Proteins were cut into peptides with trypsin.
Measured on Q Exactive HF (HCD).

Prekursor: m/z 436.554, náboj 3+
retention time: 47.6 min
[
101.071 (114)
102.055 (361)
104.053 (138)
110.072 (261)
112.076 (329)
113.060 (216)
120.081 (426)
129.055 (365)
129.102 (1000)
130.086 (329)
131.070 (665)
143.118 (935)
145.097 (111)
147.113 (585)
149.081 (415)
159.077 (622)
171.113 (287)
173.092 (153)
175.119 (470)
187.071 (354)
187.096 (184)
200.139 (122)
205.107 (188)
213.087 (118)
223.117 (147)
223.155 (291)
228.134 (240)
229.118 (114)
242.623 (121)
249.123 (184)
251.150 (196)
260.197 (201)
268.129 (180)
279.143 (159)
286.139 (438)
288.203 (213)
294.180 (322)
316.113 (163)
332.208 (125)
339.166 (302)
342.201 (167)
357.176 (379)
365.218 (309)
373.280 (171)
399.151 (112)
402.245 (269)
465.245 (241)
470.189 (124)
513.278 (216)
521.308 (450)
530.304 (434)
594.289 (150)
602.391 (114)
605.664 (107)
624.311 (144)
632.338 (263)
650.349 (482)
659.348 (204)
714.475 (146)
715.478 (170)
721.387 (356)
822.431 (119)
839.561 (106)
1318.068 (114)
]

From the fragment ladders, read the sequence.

The 3+ precursor ion, m/z 436.554, has neutral mass 1306.640 Da.

We read the y series from the C-terminus, starting from water plus a proton (19.018):
y1 147.113: +128.095 = K
y2 294.180: +147.067 = F
y3 365.218: +71.038 = A
y? 521.308: +156.090 = possibly R, or G + V
y? 650.349: +129.041 = E
y? 721.387: +71.038 = A
y? 822.431: +101.044 = T
Remaining mass between the last y ion and MH+: 485.22 = a stretch that the mass alone does not identify

The b series is read from the N-terminus and starts from a proton (1.007):
b2 171.113: +170.106 = possibly A + V, or G + L/I
b3 286.139: +115.026 = D
b4 357.176: +71.037 = A

The complement of y 822.431 lies 129.05 from b 357.176: E

Together the steps give [170.106 Da]DAETAE[156.090 Da]AFK, with each open stretch written as its mass.

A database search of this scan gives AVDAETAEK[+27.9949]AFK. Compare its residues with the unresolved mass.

- AV: calculated 170.106, observed 170.106
- K[+27.9949]: calculated 156.090, observed 156.090
The peptide's calculated mass is 1306.640 Da.

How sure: very likely, 90%
What each peak is: 147.113 is y1, 294.180 is y2, 365.218 is y3, 521.308 is y4, 650.349 is y5, 721.387 is y6, 822.431 is y7, 171.113 is b2, 286.139 is b3, 357.176 is b4, 129.102 is y1-18, 130.086 is y1-17, 632.338 is y5-18, 268.129 is b3-18, 339.166 is b4-18, 143.118 is a2, 316.113 is internal-DAE, 102.055 is imm E, 120.081 is imm F